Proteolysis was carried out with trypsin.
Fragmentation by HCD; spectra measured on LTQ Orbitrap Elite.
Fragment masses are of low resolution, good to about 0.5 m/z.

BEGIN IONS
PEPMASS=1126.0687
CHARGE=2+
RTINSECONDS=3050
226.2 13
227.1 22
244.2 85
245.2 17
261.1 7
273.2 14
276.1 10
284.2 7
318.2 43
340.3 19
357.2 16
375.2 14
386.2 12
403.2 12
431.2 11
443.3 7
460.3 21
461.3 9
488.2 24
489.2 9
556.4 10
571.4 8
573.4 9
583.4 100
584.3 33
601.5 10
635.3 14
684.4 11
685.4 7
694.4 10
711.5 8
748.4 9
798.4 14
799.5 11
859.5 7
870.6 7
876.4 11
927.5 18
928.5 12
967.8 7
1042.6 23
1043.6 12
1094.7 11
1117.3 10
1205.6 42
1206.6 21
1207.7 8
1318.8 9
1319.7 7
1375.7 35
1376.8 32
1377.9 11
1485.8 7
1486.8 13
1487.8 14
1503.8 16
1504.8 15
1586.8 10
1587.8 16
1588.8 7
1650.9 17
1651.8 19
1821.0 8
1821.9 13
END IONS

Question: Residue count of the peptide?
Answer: 20 residues.

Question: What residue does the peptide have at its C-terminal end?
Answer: Lysine, written K.

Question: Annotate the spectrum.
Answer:
226.2  y2-H2O
227.1  y2-NH3
244.2  y2
318.2  b3
340.3  y3-NH3
357.2  y3
403.2  a4
431.2  b4
460.3  a5
488.2  b5
489.2  b5 M+1
573.4  a6
583.4  y5
584.3  y5 M+1
601.5  b6
694.4  y6-NH3
711.5  y6
748.4  b7
798.4  y7
859.5  b8-NH3
876.4  b8
927.5  y8
928.5  y8 M+1
967.8  y17 2+
1042.6  y9
1043.6  y9 M+1
1117.3  precursor-H2O 2+
1205.6  y10
1206.6  y10 M+1
1318.8  y11
1319.7  y11 M+1
1375.7  y12
1376.8  y12 M+1
1485.8  y13-H2O
1486.8  y13-NH3
1487.8  y13-NH3 M+1
1503.8  y13
1504.8  y13 M+1
1650.9  y14 or b15-H2O
1821.0  y16

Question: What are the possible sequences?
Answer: IGFLGLM[+15.9949]QGLYDESQPELPK
Certainty: 0.99

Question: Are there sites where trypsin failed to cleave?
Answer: None.

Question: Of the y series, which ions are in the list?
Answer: y2, y3, y5, y6, y7, y8, y9, y10, y11, y12, y13, y16 and y17.

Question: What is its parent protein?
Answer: L-arabinose isomerase (Ccel_1033, B8I9D5, Ruminiclostridium cellulolyticum), residues 9 to 28.